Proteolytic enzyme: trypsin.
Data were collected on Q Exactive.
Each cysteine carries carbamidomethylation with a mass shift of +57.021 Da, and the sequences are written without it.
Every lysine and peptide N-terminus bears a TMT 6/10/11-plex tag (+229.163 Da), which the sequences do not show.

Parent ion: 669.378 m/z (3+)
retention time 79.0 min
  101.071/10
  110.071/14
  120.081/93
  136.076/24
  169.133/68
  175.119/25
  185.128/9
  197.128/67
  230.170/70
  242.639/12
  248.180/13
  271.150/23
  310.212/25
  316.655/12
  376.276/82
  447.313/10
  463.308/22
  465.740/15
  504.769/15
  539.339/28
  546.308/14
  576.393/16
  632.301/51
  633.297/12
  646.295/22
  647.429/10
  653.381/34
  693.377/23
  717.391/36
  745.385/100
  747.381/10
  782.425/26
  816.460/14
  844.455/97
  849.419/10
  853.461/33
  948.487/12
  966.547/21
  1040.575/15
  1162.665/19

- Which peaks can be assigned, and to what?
  101.071 -> imm(Q); 136.076 -> imm(Y); 169.133 -> internal VP-CO; 185.128 -> internal LA; 197.128 -> internal VP; 230.170 -> whole tag; 310.212 -> internal LVP; 376.276 -> y1; 539.339 -> y2; 632.301 -> b4; 653.381 -> y3; 717.391 -> a5; 745.385 -> b5; 782.425 -> y4; 816.460 -> a6; 844.455 -> b6; 853.461 -> y5; 966.547 -> y6; 1040.575 -> b8; 1162.665 -> y8

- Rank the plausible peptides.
  GQCGLVPVLAENYK
Estimated probability: 99%

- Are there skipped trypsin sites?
  Zero missed sites.

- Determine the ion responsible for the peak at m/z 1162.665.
  m/z 1162.665 is assigned as y8, that is, the last 8 residues (PVLAENYK), charge 1+.